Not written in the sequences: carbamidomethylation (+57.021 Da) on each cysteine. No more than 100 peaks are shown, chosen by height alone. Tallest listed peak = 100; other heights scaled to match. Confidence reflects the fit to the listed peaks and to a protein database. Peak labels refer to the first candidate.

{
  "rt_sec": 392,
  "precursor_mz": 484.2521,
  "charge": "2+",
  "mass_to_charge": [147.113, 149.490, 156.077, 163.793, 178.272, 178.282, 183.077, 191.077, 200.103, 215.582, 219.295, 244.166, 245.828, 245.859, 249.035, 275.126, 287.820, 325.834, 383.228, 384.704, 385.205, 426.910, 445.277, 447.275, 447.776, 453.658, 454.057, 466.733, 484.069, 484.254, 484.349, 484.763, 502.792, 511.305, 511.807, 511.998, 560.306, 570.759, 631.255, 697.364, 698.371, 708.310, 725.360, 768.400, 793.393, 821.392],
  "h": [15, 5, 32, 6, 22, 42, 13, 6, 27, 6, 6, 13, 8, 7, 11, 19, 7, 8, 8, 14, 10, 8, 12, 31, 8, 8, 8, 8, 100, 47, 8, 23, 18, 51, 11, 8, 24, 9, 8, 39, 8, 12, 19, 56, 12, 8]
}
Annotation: 147.113 = y1 +K, 445.277 = y5, 560.306 = y6 +D, 697.364 = y7 +H, 768.400 = y8 +A, 384.704 = y8^2, 200.103 = b2 +AQ, 708.310 = b8, 821.392 = b9 +L, 183.077 = b2-NH3, 793.393 = a9, 484.254 = parent^2, 385.205 = y8^2 13C, 698.371 = y7 13C
Possible peptides:
  AQAHDGAGLK, probability 99%
Calculated mass: 966.4883 Da; Error: +1.4 ppm; Explained intensity: 36%; Bonds covered: 6 of 9; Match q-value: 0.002

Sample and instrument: Species in the dataset: Homo sapiens and Mus musculus. The sample: genotype: JMJD5 wild type. The peptides result from digestion with trypsin. The spectra come from Orbitrap Fusion Lumos, and fragmentation was by HCD.